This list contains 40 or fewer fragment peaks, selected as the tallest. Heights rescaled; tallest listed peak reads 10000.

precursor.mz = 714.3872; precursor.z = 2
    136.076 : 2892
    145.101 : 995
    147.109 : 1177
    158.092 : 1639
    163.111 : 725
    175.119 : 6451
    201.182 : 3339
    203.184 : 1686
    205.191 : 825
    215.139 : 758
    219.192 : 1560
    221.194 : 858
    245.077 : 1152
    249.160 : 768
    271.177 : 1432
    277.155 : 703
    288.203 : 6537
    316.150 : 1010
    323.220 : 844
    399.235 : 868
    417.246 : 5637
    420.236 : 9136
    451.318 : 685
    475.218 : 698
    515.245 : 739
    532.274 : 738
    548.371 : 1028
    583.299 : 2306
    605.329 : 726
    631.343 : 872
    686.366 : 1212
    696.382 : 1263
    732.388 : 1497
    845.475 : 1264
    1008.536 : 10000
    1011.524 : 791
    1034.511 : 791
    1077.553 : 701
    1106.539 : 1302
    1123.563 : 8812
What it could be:
#1 (+304.21)-N(+0.98)YITVDELR (prob. 99%)
PTMs: an iTRAQ 8-plex tag on the N-terminus and deamidation on N1
Elemental formula: C56[13C]7H102N15[15N]O21
Monoisotopic mass: 1426.7611 Da
Precursor mass error: -0.9 ppm
Explained intensity: 78%
Observed mass: 1426.760 Da
Residues whose order the peaks leave open: none
Identified fragments:
- 136.076: immonium Y
- 158.092: y1-NH3
- 175.119: y1
- 215.139: int(IT)
- 245.077: int(DE)
- 249.160: int(YI-CO)
- 271.177: y2-NH3
- 277.155: int(YI)
- 288.203: y2
- 316.150: int(TVD)
- 399.235: y3-H2O
- 417.246: y3
- 420.236: b1
- 515.245: y4-NH3
- 532.274: y4
- 583.299: b2
- 631.343: y5
- 696.382: b3
- 732.388: y6
- 845.475: y7
- 1008.536: y8
- 1011.524: b6
- 1123.563: b7-NH3

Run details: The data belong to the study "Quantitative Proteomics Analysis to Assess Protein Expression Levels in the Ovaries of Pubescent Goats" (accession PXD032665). Sampled organism(s): Capra hircus. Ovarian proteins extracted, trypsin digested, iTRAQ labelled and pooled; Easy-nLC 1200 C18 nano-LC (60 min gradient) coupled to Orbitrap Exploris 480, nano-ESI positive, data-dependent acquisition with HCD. Sample conditions: strain: Anhui white goat; material: ovary; itraq mix: prepubertal and pubertal ovaries. Proteolytic enzyme: trypsin.